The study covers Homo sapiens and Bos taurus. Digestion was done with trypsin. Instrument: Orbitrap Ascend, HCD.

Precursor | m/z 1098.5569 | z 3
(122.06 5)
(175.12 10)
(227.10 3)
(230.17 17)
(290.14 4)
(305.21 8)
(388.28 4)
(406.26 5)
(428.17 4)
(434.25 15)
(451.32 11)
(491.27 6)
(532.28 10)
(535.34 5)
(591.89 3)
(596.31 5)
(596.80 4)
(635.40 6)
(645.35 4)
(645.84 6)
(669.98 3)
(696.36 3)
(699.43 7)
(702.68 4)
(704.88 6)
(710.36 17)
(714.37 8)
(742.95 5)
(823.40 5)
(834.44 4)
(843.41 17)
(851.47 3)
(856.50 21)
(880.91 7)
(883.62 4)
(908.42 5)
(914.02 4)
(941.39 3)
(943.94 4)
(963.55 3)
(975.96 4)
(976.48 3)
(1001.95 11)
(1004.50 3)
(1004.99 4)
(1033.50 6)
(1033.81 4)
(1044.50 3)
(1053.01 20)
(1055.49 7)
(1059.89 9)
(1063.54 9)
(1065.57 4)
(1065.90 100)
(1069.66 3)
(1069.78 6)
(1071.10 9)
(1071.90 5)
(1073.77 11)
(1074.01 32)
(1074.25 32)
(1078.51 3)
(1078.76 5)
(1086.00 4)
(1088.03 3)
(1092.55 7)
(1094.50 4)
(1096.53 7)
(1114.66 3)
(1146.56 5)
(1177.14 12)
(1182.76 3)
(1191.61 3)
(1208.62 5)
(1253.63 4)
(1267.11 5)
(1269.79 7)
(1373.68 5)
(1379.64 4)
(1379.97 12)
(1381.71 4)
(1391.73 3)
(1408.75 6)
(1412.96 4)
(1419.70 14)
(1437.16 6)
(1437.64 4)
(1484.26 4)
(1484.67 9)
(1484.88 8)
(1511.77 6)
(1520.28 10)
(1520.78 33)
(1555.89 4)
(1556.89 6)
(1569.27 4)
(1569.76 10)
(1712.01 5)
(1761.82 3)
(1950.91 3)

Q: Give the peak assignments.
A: 305.21 [intact tag]; 406.26 [a(1)]; 428.17 [int. PDSQ]; 434.25 [b(1)]; 451.32 [y(1)]; 491.27 [b(2)]; 535.34 [y(4)++]; 591.89 [y(5)++]; 635.40 [y(6)++]; 645.35 [b(4)]; 699.43 [y(8)++]; 714.37 [b(5)-H3PO4]; 742.95 [y(9)++]; 843.41 [b(6)-H3PO4]; 856.50 [y(12)++]; 883.62 [y(2)]; 914.02 [y(13)++]; 941.39 [b(6)]; 963.55 [y(14)++]; 1055.49 [b(8)-H3PO4]; 1065.90 [prec-H3PO4+++]; 1071.10 [y(16)++]; 1092.55 [prec-H2O+++]; 1177.14 [y(18)++]; 1182.76 [y(5)]; 1269.79 [y(6)]; 1381.71 [y(23)-H3PO4++]; 1484.67 [b(12)-H3PO4]; 1484.88 [y(9)]; 1712.01 [y(12)]

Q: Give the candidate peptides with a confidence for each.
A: (tmtpro)-EGPGS(ph)EPDSQVDGGLSGASLGEK(tmtpro)K(tmtpro)
Probability: 0.99